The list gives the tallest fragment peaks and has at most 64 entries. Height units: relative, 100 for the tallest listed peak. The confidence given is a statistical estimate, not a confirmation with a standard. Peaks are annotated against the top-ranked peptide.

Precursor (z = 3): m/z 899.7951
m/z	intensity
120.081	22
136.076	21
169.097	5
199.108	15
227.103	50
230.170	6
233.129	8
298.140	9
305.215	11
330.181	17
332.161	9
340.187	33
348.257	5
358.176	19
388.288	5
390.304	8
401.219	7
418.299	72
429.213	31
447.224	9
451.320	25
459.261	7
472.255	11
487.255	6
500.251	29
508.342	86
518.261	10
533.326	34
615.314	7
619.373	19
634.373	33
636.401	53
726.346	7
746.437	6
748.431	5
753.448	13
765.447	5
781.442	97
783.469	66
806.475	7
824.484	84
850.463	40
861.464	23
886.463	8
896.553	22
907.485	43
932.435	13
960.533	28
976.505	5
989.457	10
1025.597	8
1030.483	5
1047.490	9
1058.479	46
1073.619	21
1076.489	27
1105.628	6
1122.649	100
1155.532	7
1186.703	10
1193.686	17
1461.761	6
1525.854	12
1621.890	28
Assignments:
  451.320 y1 +K[TMTpro]
  508.342 y2 +G
  636.401 y3 +Q
  783.469 y4 +F
  896.553 y5 +L
  1025.597 y6 +E
  1122.649 y7 +P
  1193.686 y8 +A
  1621.890 y12
  418.299 b1 +[TMTpro]-L
  533.326 b2 +D
  634.373 b3 +T
  781.442 b4 +F
  932.435 b5 +C[Trioxidation]
  989.457 b6 +G
  1076.489 b7 +S
  619.373 y3-NH3
  1105.628 y7-NH3
  1058.479 b7-H2O
  1155.532 b8-H2O
  390.304 a1
  753.448 a4
  169.097 int. AP
  199.108 int. PE-CO
  227.103 int. PE
  298.140 int. APE
  332.161 int. PYA
  340.187 int. PEL
  358.176 int. PPY
  429.213 int. PPYA
  487.255 int. PELF
  500.251 int. PPYAA
  518.261 int. ELFQ
  615.314 int. PELFQ
  120.081 immonium F
  136.076 immonium Y
  305.215 whole tag
Best match: [TMTpro]-LDTFC[Trioxidation]GSPPYAAPELFQGK[TMTpro] [probable]
PTMs: a TMTpro tag on the N-terminus, trioxidation on C5 and a TMTpro tag on K19
Elemental formula: C110[13C]14H187N23[15N]4O37S
Precursor mass error: -0.7 ppm
Explained intensity: 73%
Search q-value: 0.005
Precursor neutral mass: 2696.363 Da
Order not shown by the fragments: P8-A11

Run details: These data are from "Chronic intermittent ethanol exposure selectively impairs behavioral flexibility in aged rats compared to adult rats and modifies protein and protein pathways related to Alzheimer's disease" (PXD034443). The sample was sourced from Rattus norvegicus. Conditions of this sample: material: hippocampus; time: aged (70 weeks old at start); tmt mix: ethanol gavage and water gavage rats; fraction: 4. The protein sample was treated with trypsin for digestion. Instrument = Q Exactive HF.